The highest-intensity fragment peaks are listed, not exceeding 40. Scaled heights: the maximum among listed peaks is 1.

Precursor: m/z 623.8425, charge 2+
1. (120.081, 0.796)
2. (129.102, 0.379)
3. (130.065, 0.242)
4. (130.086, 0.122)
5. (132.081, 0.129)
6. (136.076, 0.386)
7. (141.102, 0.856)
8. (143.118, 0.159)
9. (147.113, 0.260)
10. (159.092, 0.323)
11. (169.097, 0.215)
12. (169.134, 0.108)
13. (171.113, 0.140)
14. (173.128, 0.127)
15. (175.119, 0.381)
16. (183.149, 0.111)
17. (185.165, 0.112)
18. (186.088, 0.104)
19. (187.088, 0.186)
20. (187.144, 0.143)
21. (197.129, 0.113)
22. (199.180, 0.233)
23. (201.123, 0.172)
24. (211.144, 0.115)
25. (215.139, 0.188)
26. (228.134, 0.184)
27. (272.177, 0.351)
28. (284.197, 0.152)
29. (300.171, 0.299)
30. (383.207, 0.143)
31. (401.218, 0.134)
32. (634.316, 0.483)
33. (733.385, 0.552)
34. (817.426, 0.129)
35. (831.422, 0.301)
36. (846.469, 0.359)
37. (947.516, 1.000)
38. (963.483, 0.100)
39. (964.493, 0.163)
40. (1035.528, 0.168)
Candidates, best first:
* LWTLVTEQTR (0.99)
Modified residues: none; Calculated mass: 1245.6717 Da; Cleavages seen: 5 of 9; Protein match: Large ribosomal subunit protein uL15 (RPL27A, A0A8V0ZL98); Residues: 122-131; Protein's organism: Gallus gallus; Stretches of unproven order: L1-W2, T6-T9
Ion assignments: [(175.12, "y1+ +R"), (634.32, "y5+"), (733.39, "y6+ +V"), (846.47, "y7+ +L"), (947.52, "y8+ +T"), (300.17, "b2+ +LW"), (401.22, "b3+ +T"), (383.21, "b3-H2O+"), (272.18, "a2+"), (159.09, "W immonium")]

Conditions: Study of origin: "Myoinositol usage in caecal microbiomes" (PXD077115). The specimen is from Gallus gallus. The study asks how gut bacteria of laying hens use myo-inositol, using anaerobic enrichment cultures from ileal and caecal digesta of three hens grown in minimal medium without myo-inositol, with unlabelled myo-inositol or with 13C-labelled myo-inositol. Cultures were sampled over a 36 h time course for metaproteomics with protein stable-isotope probing and 13C-NMR metabolomics. Conditions of this sample: material: enrichment culture cell pellet from caecal digesta; treatment: 13C-labelled myo-inositol, 1 mM; dose: 1 mM; time: 8 hour incubation; medium: anaerobic minimal medium, 39 °C. Digested with trypsin. Fragment spectra were generated by HCD and measured on Q Exactive HF.